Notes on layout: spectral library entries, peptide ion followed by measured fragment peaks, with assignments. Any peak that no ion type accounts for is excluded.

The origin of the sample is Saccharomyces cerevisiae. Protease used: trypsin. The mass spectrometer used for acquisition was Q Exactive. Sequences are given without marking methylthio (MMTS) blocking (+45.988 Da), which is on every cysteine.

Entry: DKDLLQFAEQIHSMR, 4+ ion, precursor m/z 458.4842
175.118	57	y1
191.117	19	int FA-CO
201.086	12	int AE
219.112	13	int FA
341.144	14	b3-H2O
357.210	12	int KDL
359.154	38	b3
393.189	55	y3
441.715	22	y7-H2O++
472.242	76	b4
530.250	100	y4
643.329	49	y5
771.392	18	y6
900.433	26	y7
971.471	18	y8
Confidence: confident

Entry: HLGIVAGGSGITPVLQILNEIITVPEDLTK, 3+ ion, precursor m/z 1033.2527
242.149	6	int LQ
244.092	5	int NE
251.150	5	b2
310.211	6	int PVL
342.129	9	int PED
357.176	9	int LNE
361.243	4	y3
421.254	5	b4
438.270	17	int PVLQ
455.213	6	int PEDL
470.258	6	int ILNE
476.269	7	y4
520.322	7	b5
532.298	4	b12++
556.258	4	int PEDLT
591.360	7	b6
630.357	5	b14++
684.356	5	y6-H2O
686.896	6	b15++
702.365	100	y6
750.928	7	b16++
801.433	20	y7
807.468	9	b17++
902.480	25	y8
962.539	19	b11
985.555	12	b20++
1015.565	29	y9
1045.579	8	b12-H2O
1063.586	38	b12
1128.648	12	y10
1257.689	6	y11
1259.707	18	b14
1371.729	11	y12
1484.825	7	y13
1500.848	11	b16
1613.937	8	b17
Confidence: confident

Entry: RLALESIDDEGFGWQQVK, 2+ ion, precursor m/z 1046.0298
147.112	24	y1
159.091	63	immonium W
246.181	22	y2
257.124	20	int QQ
357.210	42	y3-NH3
374.237	36	y3
485.276	23	y4-NH3
583.356	26	b5
783.476	26	b7
898.495	91	b8
1013.523	100	b9
1037.521	32	p-NH3++
1142.565	79	b10
1193.559	33	y10
1194.556	36	y10 isotope
1199.600	78	b11
1346.651	80	b12
1403.685	87	b13
1589.757	98	b14
1717.814	29	b15
Confidence: confident